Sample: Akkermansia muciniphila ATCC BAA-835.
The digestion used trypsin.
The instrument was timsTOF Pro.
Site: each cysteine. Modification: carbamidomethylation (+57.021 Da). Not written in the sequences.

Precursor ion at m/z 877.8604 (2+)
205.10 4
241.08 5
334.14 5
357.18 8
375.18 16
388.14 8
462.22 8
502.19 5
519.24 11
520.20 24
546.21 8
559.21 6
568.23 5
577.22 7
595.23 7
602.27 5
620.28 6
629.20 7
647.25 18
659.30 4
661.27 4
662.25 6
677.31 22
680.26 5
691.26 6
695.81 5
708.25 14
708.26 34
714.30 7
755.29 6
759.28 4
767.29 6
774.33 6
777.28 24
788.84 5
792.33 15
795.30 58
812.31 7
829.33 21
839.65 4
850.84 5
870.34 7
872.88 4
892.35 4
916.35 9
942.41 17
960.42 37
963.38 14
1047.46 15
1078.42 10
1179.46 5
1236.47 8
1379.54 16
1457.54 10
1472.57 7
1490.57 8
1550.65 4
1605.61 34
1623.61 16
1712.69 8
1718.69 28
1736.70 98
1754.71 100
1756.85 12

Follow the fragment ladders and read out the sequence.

A precursor at m/z 877.8604 with charge 2+ means a neutral mass of 1753.706 Da.

Start at 19.018 (water plus a proton) and follow the y series from the C-terminus:
y? 375.18: +356.16 = residues not identified by this step
y? 462.22: +87.04 = S
y? 519.24: +57.02 = G
y? 620.28: +101.04 = T
y? 677.31: +57.03 = G
y? 792.33: +115.02 = D
y? 960.42: +168.09 = possibly A + P (order not shown)
y? 1047.46: +87.04 = S
End of the y ladder to MH+: 707.25 = residues not identified by this step

We read the b series from the N-terminus, starting from a proton (1.007):
b? 334.14: +333.13 = possibly F + W, or M(+15.99) + W (order not shown)
b? 520.20: +186.06 = possibly W, or A + D, or E + G (order not shown)
b? 577.22: +57.02 = G
b? 708.26: +131.04 = M
b? 795.30: +87.04 = S
b? 892.35: +97.05 = P
b? 963.38: +71.03 = A
b? 1078.42: +115.04 = D
b? 1236.47: +158.05 = possibly A + S, or G + T (order not shown)
b? 1623.61: +387.14 = residues not identified by this step
From: last b ion; to: whole peptide (MH+ - H2O); difference: 113.09 = L/I

Given the precursor mass, the b ion at 1623.61 and the y ion at 375.18 break bonds that are 243.07 apart: possibly D + Q, or E + N (order not shown)

These singly charged ions give only part of the sequence: [333.13 Da][186.06 Da]GMSPADGTGS[243.07 Da]L. Any L could be I.

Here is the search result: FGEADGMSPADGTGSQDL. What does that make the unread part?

The gap of 333.13 is FGE, calculated 333.132.
The gap of 186.06 is AD, calculated 186.064.
The gap of 243.07 is QD, calculated 243.086.
Peptide mass: 1753.710 Da (calculated).

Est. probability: 0.99
Labelled peaks:
375.18  y3 +QDL
462.22  y4 +S
519.24  y5 +G
620.28  y6 +T
677.31  y7 +G
792.33  y8 +D
960.42  y10 +PA
1047.46  y11 +S
334.14  b3 +FGE
520.20  b5 +AD
577.22  b6 +G
708.26  b7 +M
795.30  b8 +S
892.35  b9 +P
963.38  b10 +A
1078.42  b11 +D
1236.47  b13 +GT
1623.61  b17
357.18  y3-H2O
602.27  y6-H2O
659.30  y7-H2O
774.33  y8-H2O
942.41  y10-H2O
502.19  b5-H2O
559.21  b6-H2O
777.28  b8-H2O
1490.57  b16-H2O
1605.61  b17-H2O
1754.71  p
388.14  int. GSQD